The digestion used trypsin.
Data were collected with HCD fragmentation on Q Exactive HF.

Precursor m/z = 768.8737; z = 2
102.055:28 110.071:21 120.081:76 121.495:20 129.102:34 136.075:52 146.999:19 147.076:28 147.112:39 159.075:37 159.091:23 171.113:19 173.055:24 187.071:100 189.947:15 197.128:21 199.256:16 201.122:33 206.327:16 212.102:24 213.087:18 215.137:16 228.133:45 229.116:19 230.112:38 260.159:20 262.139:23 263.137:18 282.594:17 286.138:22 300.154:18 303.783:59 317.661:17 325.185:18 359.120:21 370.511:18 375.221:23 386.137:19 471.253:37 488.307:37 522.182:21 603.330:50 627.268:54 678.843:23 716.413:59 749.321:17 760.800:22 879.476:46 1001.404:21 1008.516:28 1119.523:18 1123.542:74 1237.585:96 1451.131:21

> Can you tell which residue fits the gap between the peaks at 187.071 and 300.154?
The gap is 113.083, which matches leucine or isoleucine (L/I), residue mass 113.084.

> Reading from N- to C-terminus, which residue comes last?
The residue is lysine (K).

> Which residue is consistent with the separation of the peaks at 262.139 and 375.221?
With a residue mass of 113.084, leucine or isoleucine (L/I) matches the gap of 113.082.

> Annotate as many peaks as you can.
187.071: b2
1237.585: y10
1123.542: y9
716.413: y6
136.075: Y immonium
603.330: y5
879.476: y7
228.133: int LN
147.112: y1
488.307: y4
159.075: a2
129.102: y1-H2O
201.122: int LD-CO
1008.516: y8
102.055: E immonium
262.139: y2
375.221: y3
359.120: int NDE
522.182: int NDEY
229.116: int LD
300.154: b3

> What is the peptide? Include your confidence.
* DALNDEYLDLLDK, almost certain

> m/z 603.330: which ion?
m/z 603.330 is due to y5, that is, the last 5 residues (DLLDK), charge 1+.

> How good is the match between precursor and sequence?
Expected m/z 768.8750; deviation -1.7 ppm.

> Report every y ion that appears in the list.
y1, y2, y3, y4, y5, y6, y7, y8, y9 and y10.

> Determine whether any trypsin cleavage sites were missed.
No, none.